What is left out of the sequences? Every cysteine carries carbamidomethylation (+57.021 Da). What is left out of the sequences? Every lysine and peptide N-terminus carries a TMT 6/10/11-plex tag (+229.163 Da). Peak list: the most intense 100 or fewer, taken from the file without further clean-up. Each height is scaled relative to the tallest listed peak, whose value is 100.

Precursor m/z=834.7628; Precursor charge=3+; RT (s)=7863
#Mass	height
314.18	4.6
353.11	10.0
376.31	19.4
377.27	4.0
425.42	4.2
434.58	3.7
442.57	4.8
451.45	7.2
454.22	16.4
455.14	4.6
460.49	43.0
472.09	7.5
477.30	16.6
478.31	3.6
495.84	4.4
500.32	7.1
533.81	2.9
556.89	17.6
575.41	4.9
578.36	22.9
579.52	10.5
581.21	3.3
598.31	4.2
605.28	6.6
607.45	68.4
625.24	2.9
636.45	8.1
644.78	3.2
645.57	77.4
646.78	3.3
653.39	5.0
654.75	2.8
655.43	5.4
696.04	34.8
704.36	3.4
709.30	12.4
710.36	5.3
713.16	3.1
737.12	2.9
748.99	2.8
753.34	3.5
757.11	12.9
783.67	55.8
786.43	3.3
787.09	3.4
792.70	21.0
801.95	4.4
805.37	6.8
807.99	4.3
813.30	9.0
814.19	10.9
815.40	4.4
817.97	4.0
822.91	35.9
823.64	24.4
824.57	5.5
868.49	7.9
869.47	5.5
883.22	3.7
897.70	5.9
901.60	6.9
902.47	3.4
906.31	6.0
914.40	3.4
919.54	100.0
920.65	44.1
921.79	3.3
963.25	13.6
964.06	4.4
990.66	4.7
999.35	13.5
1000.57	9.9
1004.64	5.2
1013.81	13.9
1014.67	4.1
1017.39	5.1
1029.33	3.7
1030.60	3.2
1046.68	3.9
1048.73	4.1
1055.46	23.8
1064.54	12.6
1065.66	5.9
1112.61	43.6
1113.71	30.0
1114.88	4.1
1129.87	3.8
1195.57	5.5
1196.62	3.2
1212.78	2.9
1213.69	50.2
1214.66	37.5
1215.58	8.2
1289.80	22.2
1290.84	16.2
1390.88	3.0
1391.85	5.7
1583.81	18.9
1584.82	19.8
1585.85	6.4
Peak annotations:
- y6, 919.54
- y10++, 645.57
- b3-H2O or b8++, 607.45
- b12-H2O++, 783.67
- b8, 1213.69
- y6 isotope, 920.65
- b7, 1112.61
- y6++, 460.49
- b8 isotope, 1214.66
- y11++, 696.04
- b7 isotope, 1113.71
- y3, 578.36
- y10, 1289.80
- b12++, 792.70
- b12 isotope, 1584.82
- y1, 376.31
- b12, 1583.81
- b7++, 556.89
- y2, 477.30
- y10 isotope, 1290.84
- b16++, 1013.81
- b15++, 963.25
- b11++, 757.11
- y3 isotope, 579.52
- y10-H2O++, 636.45
- b5, 868.49
- y6-H2O, 901.60
- b14++, 897.70
- b5 isotope, 869.47
- y7, 990.66
- y7++, 495.84
- y13++, 817.97
- y6-H2O isotope, 902.47
- y11, 1390.88
Sequence: M[+15.9949]TFQDMITPDSAPLMTTK (confidence 99%)
Molecular formula: C103[13C]8H182N22[15N]2O34S3
Precursor mass error: +1.8 ppm
Cleavages seen: 9 of 17
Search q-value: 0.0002
Protein: DOMON domain-containing protein (PAPYR_83, A0ABQ8UWN4)
Protein positions: 139-156
Taxon: Paratrimastix pyriformis
Residues whose order the peaks leave open: M1-D5, M6-I7, P9-S11, P13-L14

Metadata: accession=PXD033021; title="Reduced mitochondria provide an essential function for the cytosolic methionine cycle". Organism of origin: Paratrimastix pyriformis. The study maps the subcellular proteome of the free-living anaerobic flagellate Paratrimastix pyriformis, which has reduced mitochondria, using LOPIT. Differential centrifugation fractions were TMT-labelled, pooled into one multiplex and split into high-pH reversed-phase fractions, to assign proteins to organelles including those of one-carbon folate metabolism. Experimental condition: material: cells; tmt channels: differential centrifugation subcellular fractions (LOPIT). Proteins were proteolysed with trypsin. The spectra come from Orbitrap Fusion, and fragmentation was by CID. Expect fragment mass errors of up to 0.5 m/z.